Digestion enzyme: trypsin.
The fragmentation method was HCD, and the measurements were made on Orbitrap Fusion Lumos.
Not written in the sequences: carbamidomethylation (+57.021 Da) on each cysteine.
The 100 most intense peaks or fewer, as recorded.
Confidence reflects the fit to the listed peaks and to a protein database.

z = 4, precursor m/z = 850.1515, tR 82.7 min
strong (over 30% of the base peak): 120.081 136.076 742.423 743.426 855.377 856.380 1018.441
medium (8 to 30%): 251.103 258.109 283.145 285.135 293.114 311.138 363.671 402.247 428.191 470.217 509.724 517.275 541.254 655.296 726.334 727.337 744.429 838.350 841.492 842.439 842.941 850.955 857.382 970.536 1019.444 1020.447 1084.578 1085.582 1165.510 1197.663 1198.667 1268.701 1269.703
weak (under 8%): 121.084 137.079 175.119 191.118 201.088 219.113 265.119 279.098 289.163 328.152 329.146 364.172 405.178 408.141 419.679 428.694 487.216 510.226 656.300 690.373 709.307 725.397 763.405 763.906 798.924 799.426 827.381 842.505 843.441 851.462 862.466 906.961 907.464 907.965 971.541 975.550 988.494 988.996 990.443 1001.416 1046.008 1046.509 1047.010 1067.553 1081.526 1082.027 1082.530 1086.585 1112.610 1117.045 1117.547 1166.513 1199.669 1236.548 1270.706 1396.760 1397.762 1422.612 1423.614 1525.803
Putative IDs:
#1 HFANANAEYFAADYESAEQALNEVPKDLNR [99%]
Mods: none; Theoretical neutral mass: 3396.5647 Da; Mass error: +3.6 ppm; Explained intensity: 97%; Cleavages seen: 26 of 29; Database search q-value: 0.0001
Identified fragments: {"742.42": "y6", "136.08": "immonium Y", "855.38": "b8", "120.08": "immonium F", "1018.44": "b9", "743.43": "y6 isotope", "856.38": "b8 isotope", "1019.44": "b9 isotope", "1084.58": "y9", "726.33": "b7", "841.49": "y7", "402.25": "y3", "655.30": "b6", "1197.66": "y10", "1268.70": "y11", "1085.58": "y9 isotope", "363.67": "b7²⁺", "970.54": "y8", "541.25": "b5", "1198.67": "y10 isotope", "1269.70": "y11 isotope", "842.94": "y15²⁺ isotope", "842.44": "y15²⁺", "428.19": "b8²⁺", "258.11": "internal-EQ", "251.10": "internal-DY-CO", "857.38": "b8 2nd isotope", "509.72": "b9²⁺", "1020.45": "b9 2nd isotope", "293.11": "internal-EY", "517.28": "y4", "470.22": "b4", "838.35": "b8-NH3", "744.43": "y6 2nd isotope", "285.14": "b2", "1165.51": "b10", "727.34": "b7 isotope", "283.15": "internal-YF-CO", "311.14": "internal-YF", "906.96": "y16²⁺", "137.08": "immonium Y isotope", "219.11": "internal-FA", "1396.76": "y12", "1082.03": "y19²⁺ isotope", "175.12": "y1", "201.09": "internal-AE", "1001.42": "b18²⁺", "1046.01": "y18²⁺", "907.46": "y16²⁺ isotope", "989.00": "y17²⁺ isotope", "990.44": "a9", "1081.53": "y19²⁺", "1046.51": "y18²⁺ isotope", "656.30": "b6 isotope", "988.49": "y17²⁺", "1067.55": "y9-NH3", "405.18": "internal-FAAD", "971.54": "y8 isotope", "763.41": "y13²⁺", "510.23": "b9²⁺ isotope", "121.08": "immonium F isotope", "1166.51": "b10 isotope", "1422.61": "b13", "798.92": "y14²⁺", "725.40": "y6-NH3", "1525.80": "y13", "1086.59": "y9 2nd isotope", "328.15": "b6²⁺", "191.12": "internal-FA-CO", "1397.76": "y12 isotope", "329.15": "internal-AEQ", "265.12": "internal-EY-CO", "827.38": "a8", "1236.55": "b11", "1117.55": "y20²⁺ isotope", "428.69": "b8²⁺ isotope", "279.10": "internal-DY", "799.43": "y14²⁺ isotope", "1199.67": "y10 2nd isotope", "364.17": "b7²⁺ isotope", "289.16": "y2", "419.68": "b8-NH3²⁺", "1117.05": "y20²⁺", "763.91": "y13²⁺ isotope", "1423.61": "b13 isotope", "1270.71": "y11 2nd isotope", "1047.01": "y18²⁺ 2nd isotope", "709.31": "b7-NH3", "1082.53": "y19²⁺ 2nd isotope", "843.44": "y15²⁺ 2nd isotope", "907.97": "y16²⁺ 2nd isotope", "690.37": "y12-NH3²⁺", "408.14": "internal-DYE"}